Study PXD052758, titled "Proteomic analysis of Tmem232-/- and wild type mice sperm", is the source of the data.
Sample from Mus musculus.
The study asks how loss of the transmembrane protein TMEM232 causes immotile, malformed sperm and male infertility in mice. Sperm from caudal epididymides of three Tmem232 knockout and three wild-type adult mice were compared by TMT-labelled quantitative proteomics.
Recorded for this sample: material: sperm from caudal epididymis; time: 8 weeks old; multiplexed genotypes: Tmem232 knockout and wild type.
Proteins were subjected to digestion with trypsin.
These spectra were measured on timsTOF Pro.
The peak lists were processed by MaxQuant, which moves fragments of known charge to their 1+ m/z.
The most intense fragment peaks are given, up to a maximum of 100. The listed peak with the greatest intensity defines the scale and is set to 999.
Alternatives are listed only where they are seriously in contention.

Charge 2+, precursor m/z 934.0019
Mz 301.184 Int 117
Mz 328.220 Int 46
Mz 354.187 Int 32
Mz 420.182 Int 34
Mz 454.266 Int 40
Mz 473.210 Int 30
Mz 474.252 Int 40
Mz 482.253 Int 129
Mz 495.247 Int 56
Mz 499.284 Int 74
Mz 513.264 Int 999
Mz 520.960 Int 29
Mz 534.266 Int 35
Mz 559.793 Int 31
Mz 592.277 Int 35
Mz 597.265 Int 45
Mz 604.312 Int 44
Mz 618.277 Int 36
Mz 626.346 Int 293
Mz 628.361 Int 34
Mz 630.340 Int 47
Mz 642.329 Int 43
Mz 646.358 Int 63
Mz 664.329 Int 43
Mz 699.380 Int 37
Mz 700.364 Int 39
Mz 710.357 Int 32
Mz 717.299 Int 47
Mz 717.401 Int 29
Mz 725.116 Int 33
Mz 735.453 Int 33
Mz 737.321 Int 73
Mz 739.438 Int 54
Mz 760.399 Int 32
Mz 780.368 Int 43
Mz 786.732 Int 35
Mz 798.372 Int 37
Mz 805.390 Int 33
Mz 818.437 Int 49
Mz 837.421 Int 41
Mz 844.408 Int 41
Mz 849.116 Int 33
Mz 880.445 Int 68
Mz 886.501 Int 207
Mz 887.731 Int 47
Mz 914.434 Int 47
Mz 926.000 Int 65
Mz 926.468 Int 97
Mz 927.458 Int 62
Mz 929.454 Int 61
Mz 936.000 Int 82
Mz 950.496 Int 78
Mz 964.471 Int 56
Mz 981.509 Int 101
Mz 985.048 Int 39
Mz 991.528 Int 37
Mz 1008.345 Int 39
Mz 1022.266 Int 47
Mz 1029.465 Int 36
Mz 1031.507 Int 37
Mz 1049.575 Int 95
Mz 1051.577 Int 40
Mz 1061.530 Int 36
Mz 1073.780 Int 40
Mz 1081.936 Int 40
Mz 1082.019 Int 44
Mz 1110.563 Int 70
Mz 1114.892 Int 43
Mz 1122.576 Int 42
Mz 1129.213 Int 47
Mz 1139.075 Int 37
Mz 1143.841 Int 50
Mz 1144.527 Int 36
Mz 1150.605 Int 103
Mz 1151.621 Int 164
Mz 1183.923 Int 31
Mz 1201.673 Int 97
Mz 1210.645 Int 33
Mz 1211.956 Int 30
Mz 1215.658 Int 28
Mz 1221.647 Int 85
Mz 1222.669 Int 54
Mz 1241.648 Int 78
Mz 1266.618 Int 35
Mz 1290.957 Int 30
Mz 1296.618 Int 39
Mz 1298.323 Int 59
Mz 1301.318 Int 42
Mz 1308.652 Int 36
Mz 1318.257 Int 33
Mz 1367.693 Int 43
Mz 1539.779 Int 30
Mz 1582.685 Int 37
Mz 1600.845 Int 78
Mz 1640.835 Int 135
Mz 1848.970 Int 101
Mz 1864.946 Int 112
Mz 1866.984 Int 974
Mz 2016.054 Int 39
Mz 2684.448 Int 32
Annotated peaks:
- y5, 513.264
- p, 1866.984
- y6, 626.346
- y8, 886.501
- y15, 1640.835
- b5-NH3, 482.253
- y3, 301.184
- y10, 1150.605
- b9, 981.509
- y9, 1049.575
- y11, 1221.647
- b11, 1241.648
- b5, 499.284
- b10-H2O, 1110.563
- b6, 646.358
- y5-H2O, 495.247
- b9-NH3, 964.471
- y7, 739.438
- b8, 818.437
- b3, 328.220
- b7-NH3, 700.364
- b7-H2O, 699.380
- y14, 1539.779
- b7, 717.401
Leading candidate: LLTGNFATYFIIPDPGK
Confidence: 0.99
Could also be: none close
Modifications: none
Chemical formula: C90H135N19O24
Theoretical neutral mass: 1865.9927 Da
Precursor mass error: -1.9 ppm
Protein match: Alpha-1-antitrypsin 1-6 (Serpina1f, Q9DCQ7)
Location: 262-278
Organism: Mus musculus
Neutral mass: 1865.989 Da
Peptide ends: one end was not made by the enzyme
Residues the ladder does not order: G4-N5, P13-D14, P15-K17